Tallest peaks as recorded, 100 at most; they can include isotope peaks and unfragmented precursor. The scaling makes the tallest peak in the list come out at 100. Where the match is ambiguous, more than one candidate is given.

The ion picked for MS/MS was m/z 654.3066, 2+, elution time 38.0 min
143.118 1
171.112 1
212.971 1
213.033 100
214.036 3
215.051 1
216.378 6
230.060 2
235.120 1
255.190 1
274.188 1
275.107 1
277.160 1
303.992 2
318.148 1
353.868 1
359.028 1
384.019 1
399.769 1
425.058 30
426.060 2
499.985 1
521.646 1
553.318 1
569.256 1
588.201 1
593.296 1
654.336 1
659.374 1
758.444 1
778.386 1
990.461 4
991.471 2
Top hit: AVM[Oxidation]PDGQFGDVR (about even, 60%)
Peak assignments: 274.188 y2, 593.296 y5, 778.386 y7, 990.461 y9, 569.256 y10++, 171.112 b2, 318.148 b3, 143.118 a2, 991.471 y9 isotope

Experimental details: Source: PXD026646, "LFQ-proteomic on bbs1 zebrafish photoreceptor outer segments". Source species: Danio rerio. Sample details: material: photoreceptor outer segments (retina); genotype: wild type sibling; time: adult, 5 months; extract: sucrose gradient enriched outer segments. The peptides come from proteins digested with trypsin. Instrument: Q Exactive HF, HCD.